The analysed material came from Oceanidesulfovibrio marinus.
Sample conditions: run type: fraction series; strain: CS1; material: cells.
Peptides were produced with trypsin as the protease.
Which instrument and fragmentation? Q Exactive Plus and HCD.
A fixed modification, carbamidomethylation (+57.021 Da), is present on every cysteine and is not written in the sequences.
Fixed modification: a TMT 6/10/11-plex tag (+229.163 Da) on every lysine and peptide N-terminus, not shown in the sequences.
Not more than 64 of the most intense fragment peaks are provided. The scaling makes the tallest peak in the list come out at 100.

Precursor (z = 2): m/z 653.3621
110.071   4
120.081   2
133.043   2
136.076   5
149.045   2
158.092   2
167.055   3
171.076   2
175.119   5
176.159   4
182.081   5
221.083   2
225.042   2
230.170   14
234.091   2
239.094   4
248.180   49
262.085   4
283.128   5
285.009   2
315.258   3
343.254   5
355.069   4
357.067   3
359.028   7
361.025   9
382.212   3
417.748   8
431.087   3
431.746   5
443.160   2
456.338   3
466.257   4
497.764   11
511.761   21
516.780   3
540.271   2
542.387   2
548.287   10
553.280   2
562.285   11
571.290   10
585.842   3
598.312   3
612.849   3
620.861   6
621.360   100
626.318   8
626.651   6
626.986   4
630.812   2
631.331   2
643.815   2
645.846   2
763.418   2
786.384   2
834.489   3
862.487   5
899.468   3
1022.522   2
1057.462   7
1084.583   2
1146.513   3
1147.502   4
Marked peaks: 158.092 is y1-17 | 175.119 is y1 | 230.170 is whole tag | 315.258 is a1 | 343.254 is b1 | 456.338 is b2 | 542.387 is a3 | 571.290 is y6-18 | 621.360 is precursor-64(2+) | 786.384 is y8-64 | 899.468 is y9-64
Candidate: IINM[Oxidation]ASQAGR [high, 90%]
Molecular formula: C51[13C]4H97N16[15N]O17S; Calculated mass: 1304.7074 Da; Mass error: +1.8 ppm; Intensity explained: 35%; Backbone bonds with an ion: 3 of 9; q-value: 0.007; Protein: galactitol 2-dehydrogenase (DQK91_11140, A0A6P1ZHL5); Position in protein: 135-144; Protein's organism: Oceanidesulfovibrio marinus; Stretches of unproven order: N3-G9